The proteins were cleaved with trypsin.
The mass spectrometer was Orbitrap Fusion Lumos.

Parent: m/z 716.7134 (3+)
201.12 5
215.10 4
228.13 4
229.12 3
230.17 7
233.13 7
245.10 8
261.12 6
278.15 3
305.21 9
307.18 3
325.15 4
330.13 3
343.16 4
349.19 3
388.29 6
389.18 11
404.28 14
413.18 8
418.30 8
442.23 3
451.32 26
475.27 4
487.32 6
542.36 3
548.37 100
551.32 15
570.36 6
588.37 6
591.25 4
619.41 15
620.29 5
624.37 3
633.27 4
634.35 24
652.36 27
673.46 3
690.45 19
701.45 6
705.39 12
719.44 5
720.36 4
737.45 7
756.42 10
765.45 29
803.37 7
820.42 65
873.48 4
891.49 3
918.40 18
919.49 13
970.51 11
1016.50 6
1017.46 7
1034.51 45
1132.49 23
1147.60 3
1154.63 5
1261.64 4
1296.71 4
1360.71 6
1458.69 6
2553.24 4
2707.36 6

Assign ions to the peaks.
451.32 is y1 +K[+304.2071], 548.37 is y2 +P, 619.41 is y3 +A, 690.45 is y4 +A, 418.30 is b1 +[+304.2071]-I, 803.37 is b4 +S[+79.9663]M[+15.9949]A, 918.40 is b5 +D, 1017.46 is b6 +V, 1132.49 is b7 +D, 1458.69 is b10 +LNV, 487.32 is b2-98, 634.35 is b3-98, 705.39 is b4-98, 820.42 is b5-98, 919.49 is b6-98, 1034.51 is b7-98, 1147.60 is b8-98, 1261.64 is b9-98, 1360.71 is b10-98, 201.12 is int(DL-28), 215.10 is int(DV), 228.13 is int(LN), 229.12 is int(DL), 330.13 is int(DVD), 343.16 is int(DLN), 442.23 is int(VDLN), 305.21 is intact tag

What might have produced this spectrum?
[+304.2071]-IS[+79.9663]M[+15.9949]ADVDLNVAAPK[+304.2071] (prob. 0.99)

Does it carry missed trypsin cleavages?
No site was missed.

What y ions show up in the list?
y1, y2, y3 and y4.

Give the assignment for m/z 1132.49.
What appears at m/z 1132.49 is b7, namely the first 7 residues (ISMADVD), charge 1+.